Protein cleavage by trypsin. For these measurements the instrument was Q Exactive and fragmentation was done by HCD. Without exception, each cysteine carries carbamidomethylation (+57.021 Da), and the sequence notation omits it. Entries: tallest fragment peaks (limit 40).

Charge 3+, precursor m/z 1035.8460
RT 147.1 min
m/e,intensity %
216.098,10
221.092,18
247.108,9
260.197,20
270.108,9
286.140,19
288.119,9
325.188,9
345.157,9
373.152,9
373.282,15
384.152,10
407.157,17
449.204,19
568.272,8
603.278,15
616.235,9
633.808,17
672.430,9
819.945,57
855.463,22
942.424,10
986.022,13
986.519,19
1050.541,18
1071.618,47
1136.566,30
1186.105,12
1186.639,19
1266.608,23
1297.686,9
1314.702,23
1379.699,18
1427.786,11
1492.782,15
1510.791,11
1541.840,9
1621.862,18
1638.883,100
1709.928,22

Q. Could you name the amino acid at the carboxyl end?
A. It is lysine (K).

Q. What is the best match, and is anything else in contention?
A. YGIDATNVGDEGGFAPNIQDNREGLELLK (confident, 99%)

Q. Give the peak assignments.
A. 260.197 (y2), 373.282 (y3), 672.430 (y6), 1071.618 (y9), 1186.639 (y10), 1314.702 (y11), 1427.786 (y12), 1541.840 (y13), 1638.883 (y14), 819.945 (y14^2+), 1709.928 (y15), 855.463 (y15^2+), 986.022 (y18^2+), 1050.541 (y19^2+), 1136.566 (y21^2+), 1186.105 (y22^2+), 221.092 (b2), 449.204 (b4), 1297.686 (y11-17), 1621.862 (y14-17), 603.278 (b6-18), 216.098 (internal TN), 270.108 (internal DAT-18), 286.140 (internal GID), 288.119 (internal DAT), 325.188 (internal PNI), 568.272 (internal PNIQD), 986.519 (y18^2+ M+1)

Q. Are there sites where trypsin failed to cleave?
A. The missed-cleavage count is 1, with no cut after R22.

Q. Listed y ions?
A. y2, y3, y6, y9, y10, y11, y12, y13, y14, y15, y18, y19, y21 and y22.

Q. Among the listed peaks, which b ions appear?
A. b2 and b4.